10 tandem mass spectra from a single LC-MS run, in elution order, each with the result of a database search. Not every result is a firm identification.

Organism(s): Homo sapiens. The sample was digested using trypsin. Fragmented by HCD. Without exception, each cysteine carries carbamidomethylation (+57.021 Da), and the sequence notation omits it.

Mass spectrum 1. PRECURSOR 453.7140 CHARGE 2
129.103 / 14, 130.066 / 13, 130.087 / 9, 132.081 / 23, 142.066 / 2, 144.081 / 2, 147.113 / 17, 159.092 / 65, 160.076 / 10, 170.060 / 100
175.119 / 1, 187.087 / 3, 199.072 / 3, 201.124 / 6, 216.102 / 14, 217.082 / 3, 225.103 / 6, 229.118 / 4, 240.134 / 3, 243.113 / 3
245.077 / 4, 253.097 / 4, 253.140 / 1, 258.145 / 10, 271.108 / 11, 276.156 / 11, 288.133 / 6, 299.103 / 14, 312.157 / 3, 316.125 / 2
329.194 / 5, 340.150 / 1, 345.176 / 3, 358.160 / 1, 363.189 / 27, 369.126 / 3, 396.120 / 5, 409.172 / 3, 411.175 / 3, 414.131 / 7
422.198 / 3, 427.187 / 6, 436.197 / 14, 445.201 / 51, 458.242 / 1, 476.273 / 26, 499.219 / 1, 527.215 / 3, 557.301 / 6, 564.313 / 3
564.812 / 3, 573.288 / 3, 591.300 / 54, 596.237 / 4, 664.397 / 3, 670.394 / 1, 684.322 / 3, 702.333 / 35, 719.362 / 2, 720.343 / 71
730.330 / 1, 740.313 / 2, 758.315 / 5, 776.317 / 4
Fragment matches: y6 = 720.343; imm W = 159.092; y5 = 591.300; precursor-NH3²⁺ = 445.201; y6-H2O = 702.333; y3 = 363.189; y4 = 476.273; y1 = 147.113; b2-NH3 = 299.103; y1-H2O = 129.103; y2 = 276.156; y2-H2O = 258.145; y1-NH3 = 130.087; b3-NH3 = 414.131; int. LS = 201.124; a2 = 288.133; int. DL = 229.118; int. Q[Deamidated]D = 245.077; int. SE = 217.082; y5-H2O = 573.288; b4-NH3 = 527.215; int. SE-H2O = 199.072; y3-H2O = 345.176; int. Q[Deamidated]DL = 358.160
Assignment: WQ[Deamidated]DLSEK
Probability: 0.99

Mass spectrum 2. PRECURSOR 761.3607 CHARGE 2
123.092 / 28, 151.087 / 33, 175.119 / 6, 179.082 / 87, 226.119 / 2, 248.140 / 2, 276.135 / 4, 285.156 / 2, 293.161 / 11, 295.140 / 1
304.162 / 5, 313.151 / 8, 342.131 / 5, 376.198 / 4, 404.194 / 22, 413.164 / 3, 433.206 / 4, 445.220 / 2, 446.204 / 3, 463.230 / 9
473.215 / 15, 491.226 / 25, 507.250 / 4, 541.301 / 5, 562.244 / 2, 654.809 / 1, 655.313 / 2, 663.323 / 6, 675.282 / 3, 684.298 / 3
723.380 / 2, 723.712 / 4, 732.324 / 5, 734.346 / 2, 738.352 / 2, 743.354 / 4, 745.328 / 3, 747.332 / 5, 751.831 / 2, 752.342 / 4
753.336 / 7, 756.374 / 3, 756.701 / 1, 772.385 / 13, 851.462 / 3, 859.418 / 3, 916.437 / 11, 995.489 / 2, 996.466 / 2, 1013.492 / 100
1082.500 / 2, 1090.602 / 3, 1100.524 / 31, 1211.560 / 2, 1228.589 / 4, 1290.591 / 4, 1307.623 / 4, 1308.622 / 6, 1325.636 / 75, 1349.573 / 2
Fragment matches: y9 = 1013.492; b2-H2O = 179.082; y12 = 1325.636; y10 = 1100.524; b5-H2O = 491.226; b4-H2O = 404.194; y6 = 772.385; y8 = 916.437; int. PQS = 313.151; y1 = 175.119; y12-H2O 13C = 1308.622; y2 = 304.162; y12-H2O = 1307.623; b3-H2O = 276.135; y9²⁺ = 507.250; y11 = 1228.589; y3 = 433.206; y7 = 859.418; y11-NH3 = 1211.560; y9-H2O = 995.489; int. PQ = 226.119; y9-NH3 = 996.466; y12-NH3²⁺ 13C = 655.313; y4 = 562.244; y12-NH3²⁺ = 654.809; int. PQS-H2O = 295.140
Assignment: [Acetyl]-PGPQSPGSPLEEER
Probability: 0.99

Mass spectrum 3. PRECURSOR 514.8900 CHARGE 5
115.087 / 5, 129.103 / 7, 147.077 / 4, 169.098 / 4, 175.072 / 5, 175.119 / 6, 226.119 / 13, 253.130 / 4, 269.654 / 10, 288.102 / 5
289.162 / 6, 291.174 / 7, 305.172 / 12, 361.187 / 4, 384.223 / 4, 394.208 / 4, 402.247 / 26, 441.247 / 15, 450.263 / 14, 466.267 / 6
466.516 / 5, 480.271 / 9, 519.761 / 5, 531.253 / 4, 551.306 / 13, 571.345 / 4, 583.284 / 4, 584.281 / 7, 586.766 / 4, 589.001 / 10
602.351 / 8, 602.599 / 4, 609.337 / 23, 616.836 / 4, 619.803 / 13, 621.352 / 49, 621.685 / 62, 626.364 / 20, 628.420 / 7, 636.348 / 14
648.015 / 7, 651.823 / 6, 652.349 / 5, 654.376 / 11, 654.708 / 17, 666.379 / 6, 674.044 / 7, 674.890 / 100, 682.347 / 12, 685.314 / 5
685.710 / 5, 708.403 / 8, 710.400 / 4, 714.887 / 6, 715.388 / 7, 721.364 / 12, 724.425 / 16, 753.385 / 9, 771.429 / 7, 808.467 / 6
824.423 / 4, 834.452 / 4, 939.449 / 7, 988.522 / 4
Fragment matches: y12²⁺ = 674.890; y3 = 402.247; y11²⁺ = 626.364; y13²⁺ = 724.425; y12³⁺ = 450.263; b5-NH3 = 584.281; y5 = 628.420; y2 = 289.162; y1 = 175.119; y15²⁺ = 808.467; y12-NH3²⁺ = 666.379
Assignment: QTQRSKPQ[Deamidated]PAVPPRPSADLILNR
Probability: 0.30
Could also be: Q[Deamidated]TQRSKPQPAVPPRPSADLILNR (confidence 0.30); QTQ[Deamidated]RSKPQPAVPPRPSADLILNR (confidence 0.20); QTQRSKPQPAVPPRPSADLILNR via the M+1 peak (confidence 0.05)

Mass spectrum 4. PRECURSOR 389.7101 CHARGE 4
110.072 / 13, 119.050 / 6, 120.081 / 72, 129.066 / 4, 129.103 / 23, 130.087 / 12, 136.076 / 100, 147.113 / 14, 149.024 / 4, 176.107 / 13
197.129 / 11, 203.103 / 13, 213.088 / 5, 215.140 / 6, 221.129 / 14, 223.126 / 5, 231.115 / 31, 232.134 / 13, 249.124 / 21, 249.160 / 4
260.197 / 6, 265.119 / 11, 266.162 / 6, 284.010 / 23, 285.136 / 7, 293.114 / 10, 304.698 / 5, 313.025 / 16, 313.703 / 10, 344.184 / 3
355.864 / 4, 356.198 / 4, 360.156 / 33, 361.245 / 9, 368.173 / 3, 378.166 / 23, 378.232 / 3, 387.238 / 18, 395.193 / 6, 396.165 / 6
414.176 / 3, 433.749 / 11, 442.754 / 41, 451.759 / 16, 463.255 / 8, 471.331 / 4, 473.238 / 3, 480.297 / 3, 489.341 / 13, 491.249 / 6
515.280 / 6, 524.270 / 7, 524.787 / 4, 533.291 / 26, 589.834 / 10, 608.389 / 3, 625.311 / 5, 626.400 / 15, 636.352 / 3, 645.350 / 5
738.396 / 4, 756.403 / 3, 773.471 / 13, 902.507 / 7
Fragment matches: imm Y = 136.076; imm F = 120.081; y7-H2O²⁺ = 442.754; b3-H2O = 360.156; b2-H2O = 231.115; y8²⁺ = 533.291; y1-H2O = 129.103; b3 = 378.166; b2 = 249.124; y6²⁺ = 387.238; y7²⁺ = 451.759; y5 = 626.400; a2 = 221.129; y1 = 147.113; y6 = 773.471; y4 = 489.341; imm H = 110.072; y1-NH3 = 130.087; int. TL-H2O = 197.129; int. YE-CO = 265.119; y5²⁺ = 313.703; y9²⁺ = 589.834; int. YE = 293.114; y3 = 361.245; a4 = 463.255; y7 = 902.507; int. FH = 285.136; int. HK = 266.162; int. EFH-H2O = 396.165; int. TL = 215.140; b4 = 491.249; y2 = 260.197; y10-H2O²⁺ = 645.350; y5-H2O²⁺ = 304.698; y8³⁺ 13C = 356.198; y4-H2O = 471.331; y8³⁺ = 355.864; int. TEI = 344.184; y5-H2O = 608.389; b4-H2O = 473.238; y6-H2O²⁺ = 378.232; int. HKTL = 480.297; int. EFH = 414.176
Assignment: FTEIYEFHKTLK
Probability: 0.99

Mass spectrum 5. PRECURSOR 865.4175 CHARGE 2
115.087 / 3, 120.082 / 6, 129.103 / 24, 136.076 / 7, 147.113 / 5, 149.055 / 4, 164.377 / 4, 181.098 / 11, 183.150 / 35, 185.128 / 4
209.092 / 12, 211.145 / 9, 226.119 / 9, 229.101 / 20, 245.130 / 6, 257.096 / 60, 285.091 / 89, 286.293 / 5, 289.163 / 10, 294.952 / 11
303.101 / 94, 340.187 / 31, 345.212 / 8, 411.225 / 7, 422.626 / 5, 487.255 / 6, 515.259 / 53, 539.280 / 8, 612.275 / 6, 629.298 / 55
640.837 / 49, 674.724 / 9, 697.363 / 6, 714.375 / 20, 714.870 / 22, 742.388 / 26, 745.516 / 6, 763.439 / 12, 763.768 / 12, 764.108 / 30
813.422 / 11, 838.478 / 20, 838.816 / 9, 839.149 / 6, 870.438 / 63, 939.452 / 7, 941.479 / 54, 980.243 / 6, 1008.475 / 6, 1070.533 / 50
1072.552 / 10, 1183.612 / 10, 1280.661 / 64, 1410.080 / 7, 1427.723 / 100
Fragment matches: y13 = 1427.723; b2 = 303.101; b2-H2O = 285.091; y12 = 1280.661; y8 = 870.438; y5 = 629.298; y9 = 941.479; y4 = 515.259; y10 = 1070.533; y12²⁺ = 640.837; int. PI-CO = 183.150; int. PIE = 340.187; y6 = 742.388; y13²⁺ = 714.375; y7 = 813.422; y2 = 289.163; y11 = 1183.612; int. PI = 211.145; int. PIEAGA = 539.280; int. PIEA = 411.225; imm F = 120.082; y5-NH3 = 612.275; int. FPIE = 487.255; int. FP = 245.130; int. AI = 185.128
Assignment: [Acetyl]-EMFPIEAGAINPENR
Probability: 0.99

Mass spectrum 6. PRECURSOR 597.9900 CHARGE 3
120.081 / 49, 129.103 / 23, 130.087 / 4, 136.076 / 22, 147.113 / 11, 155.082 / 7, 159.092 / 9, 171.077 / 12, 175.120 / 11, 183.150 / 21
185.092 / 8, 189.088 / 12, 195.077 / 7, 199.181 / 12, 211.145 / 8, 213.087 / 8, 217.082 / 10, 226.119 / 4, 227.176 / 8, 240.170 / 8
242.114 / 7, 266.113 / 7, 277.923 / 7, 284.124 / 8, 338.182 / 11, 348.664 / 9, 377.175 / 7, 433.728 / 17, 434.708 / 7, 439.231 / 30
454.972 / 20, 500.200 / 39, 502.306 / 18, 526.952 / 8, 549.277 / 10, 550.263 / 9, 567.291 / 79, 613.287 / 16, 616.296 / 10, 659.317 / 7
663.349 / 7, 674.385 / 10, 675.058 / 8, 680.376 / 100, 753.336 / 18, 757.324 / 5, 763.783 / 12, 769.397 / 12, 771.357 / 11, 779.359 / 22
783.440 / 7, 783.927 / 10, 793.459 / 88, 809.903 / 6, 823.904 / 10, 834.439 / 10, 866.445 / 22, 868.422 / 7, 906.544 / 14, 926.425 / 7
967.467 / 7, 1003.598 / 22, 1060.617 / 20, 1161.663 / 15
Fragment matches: y5 = 680.376; y6 = 793.459; y4 = 567.291; b5-H2O = 500.200; y3 = 439.231; y8 = 1003.598; imm Y = 136.076; int. PI-CO = 183.150; y9 = 1060.617; y8²⁺ = 502.306; b6-H2O = 613.287; y10 = 1161.663; y7 = 906.544; int. TD-CO = 189.088; int. II-CO = 199.181; b8-H2O = 771.357; y1 = 175.120; y2 = 338.182; y4-H2O = 549.277; int. TD = 217.082; y4-NH3 = 550.263; b2-H2O = 213.087; int. II = 227.176; int. PI = 211.145; b3-H2O = 284.124; y5-NH3 = 663.349; int. GP = 155.082
Assignment: [Acetyl]-STATDITGPIILQTYR
Probability: 0.99

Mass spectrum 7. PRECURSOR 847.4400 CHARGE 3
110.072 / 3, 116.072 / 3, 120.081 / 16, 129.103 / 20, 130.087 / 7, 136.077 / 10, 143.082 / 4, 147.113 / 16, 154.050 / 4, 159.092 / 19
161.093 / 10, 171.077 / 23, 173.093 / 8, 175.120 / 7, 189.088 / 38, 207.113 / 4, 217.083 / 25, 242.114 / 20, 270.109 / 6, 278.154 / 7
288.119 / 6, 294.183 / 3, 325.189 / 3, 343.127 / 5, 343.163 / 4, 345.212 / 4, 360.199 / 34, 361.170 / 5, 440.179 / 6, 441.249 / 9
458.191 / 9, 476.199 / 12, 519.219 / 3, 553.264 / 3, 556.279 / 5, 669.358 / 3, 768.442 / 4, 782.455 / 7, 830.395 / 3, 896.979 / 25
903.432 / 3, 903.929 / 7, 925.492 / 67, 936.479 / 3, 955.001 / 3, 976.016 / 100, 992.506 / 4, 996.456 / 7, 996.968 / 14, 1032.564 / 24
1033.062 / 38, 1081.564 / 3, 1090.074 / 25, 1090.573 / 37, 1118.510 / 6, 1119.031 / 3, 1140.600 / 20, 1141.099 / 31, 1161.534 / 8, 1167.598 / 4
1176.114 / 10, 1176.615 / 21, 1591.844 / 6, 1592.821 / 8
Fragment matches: b2 = 189.088; y18²⁺ 13C = 1033.062; y19²⁺ 13C = 1090.573; y20²⁺ 13C = 1141.099; y19²⁺ = 1090.074; y18²⁺ = 1032.564; b2-H2O = 171.077; y21²⁺ 13C = 1176.615; b3-H2O = 242.114; y1-H2O = 129.103; y20²⁺ = 1140.600; y1 = 147.113; b5 = 476.199; a2 = 161.093; y21²⁺ = 1176.114; imm Y = 136.077; b5-H2O = 458.191; y1-NH3 = 130.087; int. ATD-H2O = 270.109; int. ATD = 288.119; b4 = 361.170; b4-H2O = 343.163; y21-NH3²⁺ = 1167.598; y19-NH3²⁺ = 1081.564; y4 = 553.264
Assignment: STATDITGPIILQTYRAIANYEK via the M+1 peak
Probability: 0.80
Could also be: STATDITGPIILQ[Deamidated]TYRAIANYEK (confidence 0.05); another sequence or form (confidence 0.15)
Either deamidation, or the instrument picked a heavier isotope.

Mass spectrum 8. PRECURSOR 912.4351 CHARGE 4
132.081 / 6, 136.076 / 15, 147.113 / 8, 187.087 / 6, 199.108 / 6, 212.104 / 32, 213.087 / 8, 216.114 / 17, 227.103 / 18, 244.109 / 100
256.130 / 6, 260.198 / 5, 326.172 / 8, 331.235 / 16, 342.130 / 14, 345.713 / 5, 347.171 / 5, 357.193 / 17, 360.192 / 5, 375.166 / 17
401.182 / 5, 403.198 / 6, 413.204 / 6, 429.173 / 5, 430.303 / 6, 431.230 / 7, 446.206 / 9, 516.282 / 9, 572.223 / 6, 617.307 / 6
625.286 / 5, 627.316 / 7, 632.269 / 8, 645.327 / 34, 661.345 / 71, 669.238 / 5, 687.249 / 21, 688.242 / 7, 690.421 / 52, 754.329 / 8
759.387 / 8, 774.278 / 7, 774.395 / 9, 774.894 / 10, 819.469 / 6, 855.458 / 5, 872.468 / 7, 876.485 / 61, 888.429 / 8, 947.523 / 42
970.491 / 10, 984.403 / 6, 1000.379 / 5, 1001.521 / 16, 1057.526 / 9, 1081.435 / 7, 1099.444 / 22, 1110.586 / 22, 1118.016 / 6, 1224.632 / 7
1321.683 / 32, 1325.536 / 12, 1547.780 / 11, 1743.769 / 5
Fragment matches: b2 = 244.109; y12²⁺ = 661.345; y8 = 876.485; y6 = 690.421; y9 = 947.523; int. PASFLE = 645.327; y12 = 1321.683; int. PN = 212.104; y10 = 1110.586; int. PDETED = 687.249; int. EP = 227.103; a2 = 216.114; b3 = 357.193; int. PNY = 375.166; b9 = 1001.521; y3 = 331.235; imm Y = 136.076; int. PDE = 342.130; y14 = 1547.780; y14²⁺ 13C = 774.894; int. PASFL = 516.282; y14²⁺ = 774.395; int. PNYA = 446.206; y1 = 147.113; b7 = 759.387; int. PLD = 326.172; int. PNYAGE = 632.269; int. PD = 213.087; b8 = 872.468; int. PYVA = 431.230; y11 = 1224.632; int. PASF = 403.198; int. PLDS = 413.204; y7 = 819.469; int. PDETE = 572.223; int. EP-CO = 199.108; int. PAS = 256.130; y4 = 430.303; int. PYV = 360.192; y2 = 260.198; int. PLDSPD = 625.286; y6²⁺ = 345.713
Assignment: GWIPASFLEPLDSPDETEDPEPNYAGEPYVAIK
Probability: 0.99

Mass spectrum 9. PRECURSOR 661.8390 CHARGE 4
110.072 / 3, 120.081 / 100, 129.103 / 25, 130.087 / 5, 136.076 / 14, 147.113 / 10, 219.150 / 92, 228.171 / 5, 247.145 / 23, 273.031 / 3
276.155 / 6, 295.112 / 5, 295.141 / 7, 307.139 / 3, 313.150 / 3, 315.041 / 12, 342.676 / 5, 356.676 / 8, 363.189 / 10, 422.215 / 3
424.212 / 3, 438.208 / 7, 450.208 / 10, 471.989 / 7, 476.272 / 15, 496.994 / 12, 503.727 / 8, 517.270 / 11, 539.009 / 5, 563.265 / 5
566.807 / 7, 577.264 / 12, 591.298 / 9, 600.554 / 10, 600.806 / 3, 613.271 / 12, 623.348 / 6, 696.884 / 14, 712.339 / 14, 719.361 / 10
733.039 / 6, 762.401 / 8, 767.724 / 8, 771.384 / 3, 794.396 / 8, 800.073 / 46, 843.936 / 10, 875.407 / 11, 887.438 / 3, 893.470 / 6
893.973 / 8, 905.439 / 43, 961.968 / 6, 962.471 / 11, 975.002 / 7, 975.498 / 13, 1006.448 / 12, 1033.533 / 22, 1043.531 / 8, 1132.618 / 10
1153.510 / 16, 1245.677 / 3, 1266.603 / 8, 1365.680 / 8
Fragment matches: imm F = 120.081; a2 = 219.150; y19³⁺ = 800.073; y7 = 905.439; y1-H2O = 129.103; b2 = 247.145; y8 = 1033.533; y4 = 476.272; y11²⁺ = 696.884; imm Y = 136.076; y15²⁺ 13C = 975.498; int. PSQHY = 613.271; y8²⁺ = 517.270; y13²⁺ = 843.936; int. PSQH = 450.208; y9 = 1132.618; y3 = 363.189; y1 = 147.113; y6 = 719.361; y5 = 591.298; y16²⁺ = 1043.531; y18³⁺ = 767.724; y14²⁺ 13C = 893.973; y12²⁺ = 762.401; y15²⁺ = 975.002; int. PSQ-H2O = 295.141; y9²⁺ = 566.807; y10²⁺ = 623.348; y14²⁺ = 893.470; y2 = 276.155; int. VK = 228.171; y1-NH3 = 130.087; int. HYVY = 563.265; int. YM = 295.112; imm H = 110.072; int. PSQ = 313.150; y7-H2O = 887.438; y10 = 1245.677
Assignment: FVPSQHYVYMFLVKWQDLSEK
Probability: 0.99

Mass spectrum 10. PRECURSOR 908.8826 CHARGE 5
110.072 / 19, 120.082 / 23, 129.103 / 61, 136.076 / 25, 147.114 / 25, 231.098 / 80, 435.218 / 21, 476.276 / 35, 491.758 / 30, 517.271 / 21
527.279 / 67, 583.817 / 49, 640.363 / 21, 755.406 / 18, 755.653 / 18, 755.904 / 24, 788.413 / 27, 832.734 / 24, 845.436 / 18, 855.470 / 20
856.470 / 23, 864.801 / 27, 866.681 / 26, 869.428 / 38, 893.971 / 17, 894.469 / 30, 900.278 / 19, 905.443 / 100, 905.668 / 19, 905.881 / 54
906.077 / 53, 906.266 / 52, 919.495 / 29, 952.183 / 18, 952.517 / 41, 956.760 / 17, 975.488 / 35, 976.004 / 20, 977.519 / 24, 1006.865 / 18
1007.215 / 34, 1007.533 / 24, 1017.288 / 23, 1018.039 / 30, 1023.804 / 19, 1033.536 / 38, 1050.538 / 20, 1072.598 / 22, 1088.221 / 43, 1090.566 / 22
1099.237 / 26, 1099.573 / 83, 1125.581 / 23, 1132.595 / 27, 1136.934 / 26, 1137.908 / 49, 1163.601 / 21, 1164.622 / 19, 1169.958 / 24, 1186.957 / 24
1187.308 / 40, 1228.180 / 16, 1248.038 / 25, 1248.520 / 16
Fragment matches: y7 = 905.443; b27³⁺ 13C = 1099.573; b9²⁺ = 527.279; y1-H2O = 129.103; b10²⁺ = 583.817; b24³⁺ 13C = 952.517; b7 = 869.428; y8 = 1033.536; y4 = 476.276; b8²⁺ = 491.758; y9 = 1132.595; b22³⁺ = 864.801; b28³⁺ = 1136.934; b27³⁺ = 1099.237; imm Y = 136.076; y1 = 147.114; y29³⁺ = 1186.957; b29³⁺ = 1169.958; y27³⁺ = 1125.581; imm F = 120.082; y8²⁺ = 517.271; b11²⁺ = 640.363; b7²⁺ = 435.218; imm H = 110.072; b24³⁺ = 952.183; b21²⁺ = 1228.180
Assignment: [Acetyl]-GDTFIRHIALLGFEKRFVPSQHYVYMFLVKWQDLSEK
Probability: 0.90